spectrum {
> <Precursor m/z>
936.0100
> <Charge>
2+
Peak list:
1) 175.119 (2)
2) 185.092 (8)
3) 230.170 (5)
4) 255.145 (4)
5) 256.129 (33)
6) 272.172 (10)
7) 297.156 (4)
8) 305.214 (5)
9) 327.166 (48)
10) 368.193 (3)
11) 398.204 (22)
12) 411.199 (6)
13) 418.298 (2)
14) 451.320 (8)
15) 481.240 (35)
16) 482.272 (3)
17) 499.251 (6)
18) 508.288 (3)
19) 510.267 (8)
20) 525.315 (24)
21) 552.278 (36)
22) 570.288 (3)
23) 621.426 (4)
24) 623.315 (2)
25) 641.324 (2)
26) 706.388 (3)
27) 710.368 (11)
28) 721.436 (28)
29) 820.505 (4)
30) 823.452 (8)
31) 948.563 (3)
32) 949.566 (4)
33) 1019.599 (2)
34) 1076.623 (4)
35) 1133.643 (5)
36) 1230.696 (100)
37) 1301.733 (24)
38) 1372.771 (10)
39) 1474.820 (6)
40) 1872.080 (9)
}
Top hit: (ac)-AAAAATAAPGGAGAVPVPGVPR
How sure: confident, 99%
Next best: none found
Mass error: -0.3 ppm
Bond coverage: 16 of 21
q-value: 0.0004
Taxon: Python bivittatus
Stretches of unproven order: A1-A2, G13-A14, P16-V17, P18-V20
Ion assignments:
* 175.119 = y1
* 185.092 = b2
* 255.145 = y2-NH3
* 256.129 = b3
* 272.172 = y2
* 297.156 = internal-AAPG
* 327.166 = b4
* 398.204 = b5
* 411.199 = internal-PGGAGA
* 481.240 = b6-H2O
* 499.251 = b6
* 508.288 = y5-NH3
* 525.315 = y5
* 552.278 = b7-H2O
* 570.288 = b7
* 623.315 = b8-H2O
* 641.324 = b8
* 721.436 = y7
* 820.505 = y8
* 948.563 = y10
* 1019.599 = y11
* 1076.623 = y12
* 1133.643 = y13
* 1230.696 = y14
* 1301.733 = y15
* 1372.771 = y16

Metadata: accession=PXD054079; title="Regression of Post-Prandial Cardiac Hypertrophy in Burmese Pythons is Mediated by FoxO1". Sample organism: Python bivittatus. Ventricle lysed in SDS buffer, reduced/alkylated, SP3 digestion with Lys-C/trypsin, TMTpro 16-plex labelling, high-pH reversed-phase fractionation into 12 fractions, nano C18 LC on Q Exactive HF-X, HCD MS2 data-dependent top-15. Cleavage enzyme: trypsin. Tandem mass spectra were obtained on Q Exactive HF-X. Where isotope peaks gave a fragment's charge, it was converted to its singly charged m/z.